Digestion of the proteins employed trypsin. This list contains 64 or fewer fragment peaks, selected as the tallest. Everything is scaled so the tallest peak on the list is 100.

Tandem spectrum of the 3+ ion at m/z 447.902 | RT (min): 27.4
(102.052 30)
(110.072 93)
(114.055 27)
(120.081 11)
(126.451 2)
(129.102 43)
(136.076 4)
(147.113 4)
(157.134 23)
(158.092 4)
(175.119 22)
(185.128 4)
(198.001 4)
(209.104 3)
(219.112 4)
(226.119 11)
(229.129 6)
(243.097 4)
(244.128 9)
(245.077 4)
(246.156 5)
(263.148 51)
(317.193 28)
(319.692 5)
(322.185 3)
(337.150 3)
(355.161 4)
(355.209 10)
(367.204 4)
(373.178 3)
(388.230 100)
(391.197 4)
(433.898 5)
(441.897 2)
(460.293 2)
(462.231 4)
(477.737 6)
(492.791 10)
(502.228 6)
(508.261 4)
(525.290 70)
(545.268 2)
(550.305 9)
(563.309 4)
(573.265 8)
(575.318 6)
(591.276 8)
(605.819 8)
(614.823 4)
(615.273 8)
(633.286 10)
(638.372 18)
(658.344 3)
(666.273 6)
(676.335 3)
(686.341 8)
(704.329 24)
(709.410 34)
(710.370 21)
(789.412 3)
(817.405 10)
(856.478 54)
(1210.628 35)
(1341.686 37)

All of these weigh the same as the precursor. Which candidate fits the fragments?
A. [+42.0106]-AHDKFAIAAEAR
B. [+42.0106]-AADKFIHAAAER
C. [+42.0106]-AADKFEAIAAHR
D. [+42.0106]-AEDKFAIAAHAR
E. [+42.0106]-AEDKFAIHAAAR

Final answer: E, [+42.0106]-AEDKFAIHAAAR. b and y ions matched: 4 for A, 3 for B, 6 for C, 17 for D and 20 for E.

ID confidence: 99%
Fragment ions: 110.072 (H immonium); 114.055 (b1); 120.081 (F immonium); 157.134 (AI-CO internal); 158.092 (y1-NH3); 175.119 (y1); 185.128 (AI internal); 209.104 (HA internal); 219.112 (FA internal); 229.129 (y2-NH3); 243.097 (b2); 244.128 (DK internal); 245.077 (ED internal); 246.156 (y2); 263.148 (y5^2); 317.193 (y3); 319.692 (y6^2); 322.185 (AIH internal); 355.209 (y7^2); 367.204 (y10^3); 388.230 (y4); 391.197 (DKF internal); 441.897 (precursor-H2O^3); 460.293 (KFAI internal); 462.231 (DKFA internal); 477.737 (b8^2); 492.791 (y9^2); 508.261 (y5-NH3); 525.290 (y5); 550.305 (y10^2); 605.819 (y11-H2O^2); 614.823 (y11^2); 615.273 (b5-H2O); 633.286 (b5); 638.372 (y6); 704.329 (b6); 709.410 (y7); 789.412 (a7); 817.405 (b7); 856.478 (y8); 1210.628 (y11-H2O); 1341.686 (precursor)